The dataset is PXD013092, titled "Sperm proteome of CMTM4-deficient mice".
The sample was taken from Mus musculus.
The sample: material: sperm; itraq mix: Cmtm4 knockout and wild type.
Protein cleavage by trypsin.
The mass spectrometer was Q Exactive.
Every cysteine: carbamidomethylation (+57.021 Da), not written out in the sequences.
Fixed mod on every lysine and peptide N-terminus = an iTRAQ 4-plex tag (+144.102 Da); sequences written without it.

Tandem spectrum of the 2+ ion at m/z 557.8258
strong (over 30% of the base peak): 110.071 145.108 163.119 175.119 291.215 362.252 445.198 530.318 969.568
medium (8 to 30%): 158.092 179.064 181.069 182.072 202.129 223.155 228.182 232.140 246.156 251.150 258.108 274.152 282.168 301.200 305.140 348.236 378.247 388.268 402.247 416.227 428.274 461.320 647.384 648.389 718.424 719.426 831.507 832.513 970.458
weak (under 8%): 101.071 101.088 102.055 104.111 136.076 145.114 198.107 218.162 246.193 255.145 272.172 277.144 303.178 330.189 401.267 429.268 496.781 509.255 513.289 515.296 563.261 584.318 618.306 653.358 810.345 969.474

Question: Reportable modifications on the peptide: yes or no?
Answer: No, none.

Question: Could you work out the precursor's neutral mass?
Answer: Neutral mass: 1113.637 Da; formula: (m/z − 1.00728) × 2.

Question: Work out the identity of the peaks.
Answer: 291.215 -> y1; 145.108 -> whole tag; 110.071 -> H immonium; 388.268 -> a3; 428.274 -> y2; 232.140 -> b1; 102.055 -> E immonium; 303.178 -> b2

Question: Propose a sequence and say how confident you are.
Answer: SALEAAHK (90%)

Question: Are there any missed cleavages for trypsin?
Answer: None.